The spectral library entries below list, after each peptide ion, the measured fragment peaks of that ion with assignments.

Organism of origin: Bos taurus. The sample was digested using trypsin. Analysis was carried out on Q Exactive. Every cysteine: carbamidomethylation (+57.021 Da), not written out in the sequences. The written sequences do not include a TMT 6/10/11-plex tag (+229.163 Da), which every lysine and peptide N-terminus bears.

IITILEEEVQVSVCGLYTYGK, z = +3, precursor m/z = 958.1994
101.071(1724) = imm. Q
102.055(5363) = imm. E
110.071(2909)
120.081(4514)
136.076(5377) = imm. Y
138.055(5338)
159.092(3167)
168.065(1756)
183.113(1953)
204.086(2299)
218.059(1726) = int. CG
228.134(3195) = int. VQ
230.170(9999) = cleaved tag
243.134(1659) = int. LE
248.180(4287)
259.092(5597) = int. EE
297.155(2140)
331.143(2238) = int. CGL
376.275(5733) = y1
392.280(2220)
433.296(7470) = y2
456.341(1867) = b2
456.802(3546)
473.330(2757)
521.323(3108)
557.384(3205) = b3
585.844(3090)
596.361(4416) = y3
635.380(2126)
670.470(6383) = b4
697.406(5688) = y4
783.553(7092) = b5
860.471(5380) = y5
912.595(5719) = b6
1030.574(2723) = y7
1041.646(3392) = b7
1170.681(6589) = b8
1190.602(3606) = y8
1269.749(3357) = b9
1376.705(2599) = y10
Certainty: 0.99